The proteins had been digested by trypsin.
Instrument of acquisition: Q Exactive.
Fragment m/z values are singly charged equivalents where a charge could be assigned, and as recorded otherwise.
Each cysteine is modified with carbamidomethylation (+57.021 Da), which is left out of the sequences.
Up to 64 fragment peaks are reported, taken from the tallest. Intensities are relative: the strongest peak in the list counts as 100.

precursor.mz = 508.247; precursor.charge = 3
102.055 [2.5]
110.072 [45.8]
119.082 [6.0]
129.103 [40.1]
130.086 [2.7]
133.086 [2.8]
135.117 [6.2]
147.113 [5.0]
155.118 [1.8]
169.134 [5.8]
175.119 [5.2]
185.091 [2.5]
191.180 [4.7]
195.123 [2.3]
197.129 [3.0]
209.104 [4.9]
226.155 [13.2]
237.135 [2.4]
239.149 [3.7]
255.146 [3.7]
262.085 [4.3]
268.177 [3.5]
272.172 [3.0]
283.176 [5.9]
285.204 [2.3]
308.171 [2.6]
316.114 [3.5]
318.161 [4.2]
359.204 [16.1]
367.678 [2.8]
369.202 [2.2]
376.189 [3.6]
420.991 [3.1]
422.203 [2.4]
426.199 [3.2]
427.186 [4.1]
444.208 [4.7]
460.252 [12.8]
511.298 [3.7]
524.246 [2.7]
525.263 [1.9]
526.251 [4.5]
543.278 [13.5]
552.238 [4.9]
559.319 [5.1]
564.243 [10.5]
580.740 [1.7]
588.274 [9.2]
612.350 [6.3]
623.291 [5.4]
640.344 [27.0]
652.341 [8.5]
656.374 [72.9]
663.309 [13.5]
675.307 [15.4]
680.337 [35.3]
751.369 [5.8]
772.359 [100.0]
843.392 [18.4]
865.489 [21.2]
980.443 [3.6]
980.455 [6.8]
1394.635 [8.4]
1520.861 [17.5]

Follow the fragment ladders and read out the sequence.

A precursor at m/z 508.247 with charge 3+ means a neutral mass of 1521.719 Da.

The y-ion series, read from the C-terminus, with a start of 19.018 (water plus a proton):
y1 175.119: +156.101 = R
y2 272.172: +97.053 = P
y3 359.204: +87.032 = S
y5 588.274: +229.070 = a mass that would fit D + N
y6 675.307: +87.033 = S
y7 772.359: +97.052 = P
y8 843.392: +71.033 = A
y9 980.455: +137.063 = H
y ion 1394.635: +414.180 = a stretch of undetermined residues
Last y ion to whole peptide (MH+): 128.09 = K

Start at 1.007 (a proton) and follow the b series from the N-terminus:
b ion 444.208: +443.201 = a stretch of undetermined residues
b ion 543.278: +99.070 = V
b ion 680.337: +137.059 = H
b ion 751.369: +71.032 = A

The complement of y 1394.635 lies 315.11 from b 444.208: a mass that would fit E + W

Partial sequence: K(315.11 Da)VHAPS(229.070 Da)SPR.

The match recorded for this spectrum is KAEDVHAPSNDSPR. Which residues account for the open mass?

The gap of 315.11 is AED, calculated 315.107.
The gap of 229.070 is ND, calculated 229.070.
The peptide's calculated mass is 1521.717 Da.

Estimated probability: 0.99
Marked peaks:
ion	m/z
imm(E)	102.06
imm(H)	110.07
y1	175.12
internal PS	185.09
internal HA	209.10
internal VH	237.14
y2-NH3	255.15
y2	272.17
internal VHA	308.17
internal AED	316.11
y3	359.20
b7-NH3(2+)	367.68
b7(2+)	376.19
y8(2+)	422.20
b4-H2O	426.20
b4-NH3	427.19
b4	444.21
b5-NH3	526.25
b5	543.28
y5	588.27
a6	652.34
b6-NH3	663.31
y6	675.31
b6	680.34
b7	751.37
y7	772.36
y8	843.39
y9	980.46
y13	1394.64